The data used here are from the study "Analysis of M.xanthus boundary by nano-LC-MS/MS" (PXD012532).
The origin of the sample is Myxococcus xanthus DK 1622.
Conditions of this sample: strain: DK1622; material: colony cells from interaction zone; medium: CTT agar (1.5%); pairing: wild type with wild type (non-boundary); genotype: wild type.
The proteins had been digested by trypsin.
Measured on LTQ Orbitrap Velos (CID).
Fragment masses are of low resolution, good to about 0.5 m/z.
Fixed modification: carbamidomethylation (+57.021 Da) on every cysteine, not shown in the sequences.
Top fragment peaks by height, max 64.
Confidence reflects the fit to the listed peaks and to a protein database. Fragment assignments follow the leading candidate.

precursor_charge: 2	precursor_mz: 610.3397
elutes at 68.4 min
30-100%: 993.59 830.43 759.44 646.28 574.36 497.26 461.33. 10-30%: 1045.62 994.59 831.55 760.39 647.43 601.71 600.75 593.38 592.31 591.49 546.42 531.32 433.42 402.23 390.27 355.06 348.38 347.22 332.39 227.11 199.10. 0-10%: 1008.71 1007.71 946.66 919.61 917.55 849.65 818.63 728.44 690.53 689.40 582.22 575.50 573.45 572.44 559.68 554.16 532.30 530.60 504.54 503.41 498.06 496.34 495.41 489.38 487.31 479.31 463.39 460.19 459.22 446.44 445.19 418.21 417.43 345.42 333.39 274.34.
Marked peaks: 274.34 = y2 | 402.23 = y3 | 531.32 = y4 | 646.28 = y5 | 759.44 = y6 | 830.43 = y7 | 993.59 = y8 | 497.26 = y8++ | 227.11 = b2 | 390.27 = b3 | 461.33 = b4 | 574.36 = b5 | 689.40 = b6 | 946.66 = b8 | 1045.62 = b9 | 199.10 = a2 | 546.42 = a5 | 532.30 = y4 13C | 575.50 = b5 13C | 647.43 = y5 13C | 760.39 = y6 13C | 831.55 = y7 13C | 994.59 = y8 13C
Ranked matches:
1) LLYALDEQVR	secure
Modified residues: none | Calculated monoisotopic mass: 1218.6608 Da | Precursor mass error: +3.3 ppm | Share of listed intensity explained: 62% | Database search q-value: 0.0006